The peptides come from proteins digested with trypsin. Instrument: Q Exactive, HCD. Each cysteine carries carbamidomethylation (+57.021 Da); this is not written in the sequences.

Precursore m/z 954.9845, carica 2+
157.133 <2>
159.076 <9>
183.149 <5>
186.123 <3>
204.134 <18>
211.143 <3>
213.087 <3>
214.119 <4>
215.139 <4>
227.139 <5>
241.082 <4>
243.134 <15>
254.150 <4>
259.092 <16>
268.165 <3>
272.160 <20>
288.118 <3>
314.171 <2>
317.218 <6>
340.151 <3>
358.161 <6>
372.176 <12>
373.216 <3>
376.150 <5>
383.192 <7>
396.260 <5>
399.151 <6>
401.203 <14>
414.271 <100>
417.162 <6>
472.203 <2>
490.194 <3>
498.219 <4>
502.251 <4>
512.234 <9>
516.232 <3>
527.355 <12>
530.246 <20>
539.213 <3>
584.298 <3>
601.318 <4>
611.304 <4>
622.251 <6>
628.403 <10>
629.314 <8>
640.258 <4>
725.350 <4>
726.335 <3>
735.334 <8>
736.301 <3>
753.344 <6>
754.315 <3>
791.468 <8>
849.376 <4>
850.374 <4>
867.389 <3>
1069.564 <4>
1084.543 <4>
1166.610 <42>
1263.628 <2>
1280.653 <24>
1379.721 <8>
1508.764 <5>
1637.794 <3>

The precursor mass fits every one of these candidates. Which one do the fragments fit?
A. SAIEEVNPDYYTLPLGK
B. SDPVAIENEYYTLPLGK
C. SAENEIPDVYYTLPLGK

Pick A, SAIEEVNPDYYTLPLGK.

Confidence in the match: secure, 99%
What each peak is: y2 at 204.134, y3 at 317.218, y4 at 414.271, y5 at 527.355, y6 at 628.403, y7 at 791.468, y9 at 1069.564, y10 at 1166.610, y11 at 1280.653, y12 at 1379.721, y13 at 1508.764, y14 at 1637.794, b2 at 159.076, b3 at 272.160, b4 at 401.203, b5 at 530.246, b6 at 629.314, y2-H2O at 186.123, y4-H2O at 396.260, y11-NH3 at 1263.628, b3-H2O at 254.150, b4-H2O at 383.192, b5-H2O at 512.234, b6-H2O at 611.304, b7-H2O at 725.350, b7-NH3 at 726.335, a5 at 502.251, a6 at 601.318, internal-LP-CO at 183.149, internal-LP at 211.143, internal-PD at 213.087, internal-VN at 214.119, internal-TL at 215.139, internal-EE-H2O at 241.082, internal-IE at 243.134, internal-EE at 259.092, internal-PLG at 268.165, internal-AIE at 314.171, internal-EEV-H2O at 340.151, internal-EEV at 358.161, internal-IEE at 372.176, internal-PDY at 376.150, internal-EEVN at 472.203, internal-NPDY at 490.194, internal-PDYY at 539.213, internal-PDYYT at 640.258, internal-PDYYTL at 753.344